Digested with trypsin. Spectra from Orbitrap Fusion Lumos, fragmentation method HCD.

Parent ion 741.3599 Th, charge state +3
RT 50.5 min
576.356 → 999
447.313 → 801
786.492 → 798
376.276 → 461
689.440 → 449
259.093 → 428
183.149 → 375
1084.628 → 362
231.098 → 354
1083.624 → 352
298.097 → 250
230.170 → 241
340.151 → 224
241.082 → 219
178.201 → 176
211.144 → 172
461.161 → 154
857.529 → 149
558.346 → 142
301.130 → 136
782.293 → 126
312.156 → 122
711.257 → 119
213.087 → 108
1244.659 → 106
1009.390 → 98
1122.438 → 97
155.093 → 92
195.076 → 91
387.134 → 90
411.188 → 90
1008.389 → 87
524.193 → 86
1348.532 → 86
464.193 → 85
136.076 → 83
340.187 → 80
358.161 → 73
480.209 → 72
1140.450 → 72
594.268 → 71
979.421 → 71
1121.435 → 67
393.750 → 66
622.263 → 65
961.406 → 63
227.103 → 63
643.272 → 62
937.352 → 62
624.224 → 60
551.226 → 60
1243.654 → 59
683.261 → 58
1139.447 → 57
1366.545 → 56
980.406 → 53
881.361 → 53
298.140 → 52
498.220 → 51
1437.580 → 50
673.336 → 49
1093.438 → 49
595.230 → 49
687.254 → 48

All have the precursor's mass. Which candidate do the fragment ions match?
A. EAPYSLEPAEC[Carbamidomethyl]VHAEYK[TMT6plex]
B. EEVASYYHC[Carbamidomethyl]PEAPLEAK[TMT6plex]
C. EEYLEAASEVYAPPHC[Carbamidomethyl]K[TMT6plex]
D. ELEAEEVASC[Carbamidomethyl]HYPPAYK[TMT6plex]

Choose B, EEVASYYHC[Carbamidomethyl]PEAPLEAK[TMT6plex]. The b and y ion matches total 2 for A, 13 for B, 2 for C and 1 for D.

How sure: 0.99
Ion assignments: 376.28 y1; 447.31 y2; 576.36 y3; 689.44 y4; 786.49 y5; 393.75 y5^2; 857.53 y6; 1083.62 y8; 1243.65 y9; 259.09 b2; 358.16 b3; 979.42 b8; 1139.45 b9; 558.35 y3-18; 241.08 b2-18; 340.15 b3-18; 411.19 b4-18; 498.22 b5-18; 961.41 b8-18; 1121.44 b9-18; 231.10 a2; 183.15 internal-PL-28; 211.14 internal-PL; 227.10 internal-PE; 298.10 internal-HC[Carbamidomethyl]; 298.14 internal-PEA; 301.13 internal-YH; 340.19 internal-PLE; 387.13 internal-C[Carbamidomethyl]PE; 461.16 internal-YHC[Carbamidomethyl]; 464.19 internal-YYH; 524.19 internal-HC[Carbamidomethyl]PE; 551.23 internal-SYYH; 624.22 internal-YYHC[Carbamidomethyl]; 136.08 Y immonium; 230.17 cleaved tag; 1084.63 y8 M+1; 1140.45 b9 M+1